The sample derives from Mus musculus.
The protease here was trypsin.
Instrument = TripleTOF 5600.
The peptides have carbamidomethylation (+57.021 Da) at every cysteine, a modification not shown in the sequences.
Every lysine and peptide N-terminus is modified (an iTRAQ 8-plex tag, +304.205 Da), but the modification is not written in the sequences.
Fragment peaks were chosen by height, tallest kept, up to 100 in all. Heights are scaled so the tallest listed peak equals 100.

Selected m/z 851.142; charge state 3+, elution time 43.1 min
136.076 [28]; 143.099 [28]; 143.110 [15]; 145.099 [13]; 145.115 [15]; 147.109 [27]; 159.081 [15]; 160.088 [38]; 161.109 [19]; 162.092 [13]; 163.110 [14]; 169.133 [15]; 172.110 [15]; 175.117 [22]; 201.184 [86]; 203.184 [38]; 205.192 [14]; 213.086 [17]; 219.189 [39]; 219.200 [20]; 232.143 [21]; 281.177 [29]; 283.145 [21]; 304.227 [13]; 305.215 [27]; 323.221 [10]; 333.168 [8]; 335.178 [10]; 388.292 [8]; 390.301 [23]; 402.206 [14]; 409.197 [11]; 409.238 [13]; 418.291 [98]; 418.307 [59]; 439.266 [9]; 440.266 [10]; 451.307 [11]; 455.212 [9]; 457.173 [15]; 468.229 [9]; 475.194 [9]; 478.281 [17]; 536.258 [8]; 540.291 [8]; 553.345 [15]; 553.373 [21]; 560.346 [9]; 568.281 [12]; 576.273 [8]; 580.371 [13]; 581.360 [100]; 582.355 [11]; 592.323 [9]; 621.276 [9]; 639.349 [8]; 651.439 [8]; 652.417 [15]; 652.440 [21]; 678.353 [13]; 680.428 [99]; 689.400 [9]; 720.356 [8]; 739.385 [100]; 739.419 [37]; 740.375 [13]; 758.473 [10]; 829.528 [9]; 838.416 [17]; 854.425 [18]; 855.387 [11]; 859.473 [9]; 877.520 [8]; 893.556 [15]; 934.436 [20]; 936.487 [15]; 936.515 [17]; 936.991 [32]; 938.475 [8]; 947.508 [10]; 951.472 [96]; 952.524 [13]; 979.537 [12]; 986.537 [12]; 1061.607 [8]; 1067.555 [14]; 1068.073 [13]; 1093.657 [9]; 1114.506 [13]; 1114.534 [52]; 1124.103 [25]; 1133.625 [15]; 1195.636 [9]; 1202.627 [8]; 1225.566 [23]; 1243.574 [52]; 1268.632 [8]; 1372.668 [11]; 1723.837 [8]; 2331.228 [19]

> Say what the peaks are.
175.12 (y1 +R) | 232.14 (y2 +G) | 478.28 (y4 +FV) | 592.32 (y5 +N) | 739.39 (y6 +F) | 854.43 (y7 +D) | 951.47 (y8 +P) | 1114.53 (y9 +Y) | 1243.57 (y10 +E) | 936.52 (y13++ +PVK) | 1067.56 (y15++ +YV) | 418.29 (b1 +L) | 581.36 (b2 +Y) | 680.43 (b3 +V) | 934.44 (y8-NH3) | 1225.57 (y10-H2O) | 390.30 (a1) | 553.37 (a2) | 652.44 (a3) | 213.09 (PD internal) | 758.47 (PVKE internal) | 136.08 (imm. Y) | 305.22 (whole tag)

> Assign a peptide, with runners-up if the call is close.
LYVPVKEYPDFNFVGR 99%

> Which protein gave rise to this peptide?
KH domain-containing RNA-binding protein QKI (Qki, Q9QYS9), residues 86 to 101.